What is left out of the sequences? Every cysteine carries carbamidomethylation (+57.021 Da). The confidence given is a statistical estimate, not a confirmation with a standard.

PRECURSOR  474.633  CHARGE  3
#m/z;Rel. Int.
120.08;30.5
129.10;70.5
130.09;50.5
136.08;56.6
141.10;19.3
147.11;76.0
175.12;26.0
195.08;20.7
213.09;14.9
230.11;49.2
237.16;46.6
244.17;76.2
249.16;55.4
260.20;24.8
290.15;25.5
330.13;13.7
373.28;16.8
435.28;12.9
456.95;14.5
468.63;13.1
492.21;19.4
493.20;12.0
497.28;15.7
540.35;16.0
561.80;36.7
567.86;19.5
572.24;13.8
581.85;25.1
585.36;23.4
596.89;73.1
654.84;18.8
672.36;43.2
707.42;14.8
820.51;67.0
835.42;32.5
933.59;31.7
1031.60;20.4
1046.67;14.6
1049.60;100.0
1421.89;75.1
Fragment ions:
y1 +K	147.11
y2 +L	260.20
y3 +I	373.28
y5 +PD	585.36
y9++	540.35
y10++ +L	596.89
b2 +TQ	230.11
b10++	581.85
y1-H2O	129.10
y1-NH3	130.09
y8-H2O	933.59
b2-NH3	213.09
b6-NH3	707.42
b7-NH3	820.51
b9-H2O	1031.60
precursor-H2O+++	468.63
precursor	1421.89
Rank 1: TQLKRPLPDILK
Confidence: very strong, 99%
Elemental formula: C65H116N18O17
Matched intensity: 48%
Cleavages seen: 6 of 11
Protein's organism: Sordaria macrospora
Observed mass: 1420.877 Da

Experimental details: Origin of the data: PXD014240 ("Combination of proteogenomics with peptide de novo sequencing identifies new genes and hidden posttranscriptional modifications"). The sample is from Sordaria macrospora. Digest: trypsin.